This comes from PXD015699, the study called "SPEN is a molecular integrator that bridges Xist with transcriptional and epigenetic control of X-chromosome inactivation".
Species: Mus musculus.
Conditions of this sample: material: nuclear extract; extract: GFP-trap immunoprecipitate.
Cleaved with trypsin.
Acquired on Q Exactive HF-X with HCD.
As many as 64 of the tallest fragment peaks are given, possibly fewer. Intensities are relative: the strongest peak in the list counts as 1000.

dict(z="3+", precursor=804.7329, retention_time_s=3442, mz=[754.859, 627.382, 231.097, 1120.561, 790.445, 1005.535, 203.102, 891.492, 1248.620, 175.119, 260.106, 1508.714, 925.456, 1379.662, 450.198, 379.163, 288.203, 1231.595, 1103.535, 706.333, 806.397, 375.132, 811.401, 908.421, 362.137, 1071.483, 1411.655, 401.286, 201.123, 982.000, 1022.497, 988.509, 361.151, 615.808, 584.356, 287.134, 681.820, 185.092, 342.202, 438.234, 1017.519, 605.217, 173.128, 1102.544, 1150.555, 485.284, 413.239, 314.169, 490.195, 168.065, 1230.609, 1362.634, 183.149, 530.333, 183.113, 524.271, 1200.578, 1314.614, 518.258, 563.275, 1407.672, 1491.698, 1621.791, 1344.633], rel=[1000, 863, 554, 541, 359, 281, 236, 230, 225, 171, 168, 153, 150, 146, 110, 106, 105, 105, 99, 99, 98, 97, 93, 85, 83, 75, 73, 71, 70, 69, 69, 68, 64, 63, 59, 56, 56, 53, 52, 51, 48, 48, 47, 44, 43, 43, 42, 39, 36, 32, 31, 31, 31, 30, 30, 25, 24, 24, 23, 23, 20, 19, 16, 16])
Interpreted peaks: y1 = 175.119; SQA internal = 287.134; AIE internal = 314.169; IEV internal = 342.202; b3-H2O = 361.151; b3-NH3 = 362.137; b3 = 379.163; AIEV internal = 413.239; PPDK internal = 438.234; b4 = 450.198; y12^2 = 706.333; y13^2 = 754.859; y14^2 = 811.401; y8 = 908.421; y16^2 = 925.456; y17^2 = 982.000; y18^2 = 1017.519; y9 = 1071.483; y11 = 1314.614; y12 = 1411.655; y13-NH3 = 1491.698; y13 = 1508.714; y14 = 1621.791
Proposed sequence: YSQAIEVLPPDKYGQNESFAR - very strong
Mods: none | Share of listed intensity explained: 34% | Bonds covered: 10 of 20 | Protein: Dual specificity protein kinase TTK (Ttk, P35761) | Organism: Mus musculus
Probable second peptide in the scan: TEMQDNTYPEILR (2+), giving b2 = 231.097; y2 = 288.203; y3 = 401.286; b4 = 490.195; y4 = 530.333; y5 = 627.382; y6 = 790.445; y7 = 891.492; y8 = 1005.535; y9 = 1120.561; y10 = 1248.620; y11 = 1379.662